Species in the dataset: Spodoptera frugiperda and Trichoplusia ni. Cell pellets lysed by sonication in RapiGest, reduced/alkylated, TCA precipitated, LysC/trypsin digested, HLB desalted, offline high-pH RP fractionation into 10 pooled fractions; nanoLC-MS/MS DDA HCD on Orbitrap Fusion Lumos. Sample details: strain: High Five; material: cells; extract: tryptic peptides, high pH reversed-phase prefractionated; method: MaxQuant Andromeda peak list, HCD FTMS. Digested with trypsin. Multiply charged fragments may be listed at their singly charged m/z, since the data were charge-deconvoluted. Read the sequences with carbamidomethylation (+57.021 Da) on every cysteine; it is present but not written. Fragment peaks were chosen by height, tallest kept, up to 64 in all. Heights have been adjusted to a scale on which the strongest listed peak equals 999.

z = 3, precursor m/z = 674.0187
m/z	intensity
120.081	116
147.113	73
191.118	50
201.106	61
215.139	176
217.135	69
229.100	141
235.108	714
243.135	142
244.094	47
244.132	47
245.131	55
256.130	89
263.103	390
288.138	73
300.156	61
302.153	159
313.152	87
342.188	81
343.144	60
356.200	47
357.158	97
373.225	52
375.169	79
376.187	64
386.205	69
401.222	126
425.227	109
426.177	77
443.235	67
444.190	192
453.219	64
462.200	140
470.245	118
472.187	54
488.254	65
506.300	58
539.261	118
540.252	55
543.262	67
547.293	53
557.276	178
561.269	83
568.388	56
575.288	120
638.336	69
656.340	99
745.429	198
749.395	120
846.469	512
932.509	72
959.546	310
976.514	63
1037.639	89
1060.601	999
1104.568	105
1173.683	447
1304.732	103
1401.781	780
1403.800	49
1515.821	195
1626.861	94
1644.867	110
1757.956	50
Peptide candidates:
1. DFIENPMITITAEEIRK (very high, 99%)
Mods: none | Formula: C89H146N22O29S | Calculated monoisotopic mass: 2019.0347 Da | Explained intensity: 62% | Bond coverage: 10 of 16 | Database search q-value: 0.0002 | Source protein: Pyridoxal kinase (LOC113499034, A0A7E5W3S8) | Residues: 282-298 | Observed mass: 2019.034 Da
Interpreted peaks:
1060.601	y9
1401.781	y12
235.108	a2
846.469	y7
1173.683	y10
263.103	b2
959.546	y8
1515.821	y13
215.139	int. IT
243.135	int. IE
229.100	int. PM
120.081	immonium F
1644.867	y14
1304.732	y11
1626.861	y14-18
147.113	y1
217.135	int. MI-28
443.235	int. PMIT
376.187	b3
201.106	int. PM-28
343.144	int. NPM
245.131	int. MI
472.187	int. ENPM
1757.956	y15
244.094	int. EN